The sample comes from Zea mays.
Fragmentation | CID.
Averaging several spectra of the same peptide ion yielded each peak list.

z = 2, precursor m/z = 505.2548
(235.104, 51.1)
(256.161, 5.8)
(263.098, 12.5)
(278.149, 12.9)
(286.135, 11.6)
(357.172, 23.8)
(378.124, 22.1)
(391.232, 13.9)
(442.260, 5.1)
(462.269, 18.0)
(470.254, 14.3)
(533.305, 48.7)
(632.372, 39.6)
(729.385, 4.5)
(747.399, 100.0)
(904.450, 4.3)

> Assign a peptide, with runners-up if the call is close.
DFDVAALMK, high, 99%

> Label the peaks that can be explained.
a(2)+	235.104
int AAL	256.161
b(2)+	263.098
y(2)+	278.149
int DVA	286.135
int DVAA	357.172
b(3)+	378.124
y(3)+	391.232
y(4)+	462.269
y(5)+	533.305
y(6)+	632.372
y(7)-H2O+	729.385
y(7)+	747.399

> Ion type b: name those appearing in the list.
b2 and b3.